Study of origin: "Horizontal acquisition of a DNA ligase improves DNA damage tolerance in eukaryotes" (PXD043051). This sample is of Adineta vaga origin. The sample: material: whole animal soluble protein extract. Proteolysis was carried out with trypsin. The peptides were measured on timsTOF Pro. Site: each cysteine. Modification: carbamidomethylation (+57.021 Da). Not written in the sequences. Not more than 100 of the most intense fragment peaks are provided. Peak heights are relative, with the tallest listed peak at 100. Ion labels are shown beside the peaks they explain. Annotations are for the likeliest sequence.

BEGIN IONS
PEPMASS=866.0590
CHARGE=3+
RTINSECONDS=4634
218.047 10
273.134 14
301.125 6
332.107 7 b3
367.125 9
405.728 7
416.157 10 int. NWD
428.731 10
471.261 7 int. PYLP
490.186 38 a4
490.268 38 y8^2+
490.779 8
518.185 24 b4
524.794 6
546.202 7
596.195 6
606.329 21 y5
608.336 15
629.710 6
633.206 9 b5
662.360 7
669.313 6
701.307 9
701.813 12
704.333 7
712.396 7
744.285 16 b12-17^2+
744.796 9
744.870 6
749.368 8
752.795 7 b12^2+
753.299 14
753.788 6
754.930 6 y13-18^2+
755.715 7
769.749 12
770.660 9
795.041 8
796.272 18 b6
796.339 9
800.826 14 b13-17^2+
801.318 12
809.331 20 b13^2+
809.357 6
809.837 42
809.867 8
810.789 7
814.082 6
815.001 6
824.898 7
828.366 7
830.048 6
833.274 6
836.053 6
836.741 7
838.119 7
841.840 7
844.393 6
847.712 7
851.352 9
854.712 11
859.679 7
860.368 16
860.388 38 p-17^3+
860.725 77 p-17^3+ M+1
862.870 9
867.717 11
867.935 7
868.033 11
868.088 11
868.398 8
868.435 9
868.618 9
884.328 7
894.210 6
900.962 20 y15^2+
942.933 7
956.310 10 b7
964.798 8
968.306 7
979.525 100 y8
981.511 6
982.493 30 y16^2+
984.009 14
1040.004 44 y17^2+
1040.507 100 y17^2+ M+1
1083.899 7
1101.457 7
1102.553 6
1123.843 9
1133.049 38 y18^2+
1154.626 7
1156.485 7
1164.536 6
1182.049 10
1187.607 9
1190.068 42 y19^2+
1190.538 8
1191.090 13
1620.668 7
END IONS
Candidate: GCNWDYCNHPSLIPYLPNTFK 90%
Modified residues: only the fixed ones; Elemental formula: C118H166N30O33S2; Monoisotopic mass: 2595.1675 Da; Error: -4.7 ppm; Matched intensity: 53%; Bond coverage: 9 of 20; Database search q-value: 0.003; Protein match: Sodefrin repeats C (B3VZZ3); Location: 634-654; Peptide ends: one end was not made by the enzyme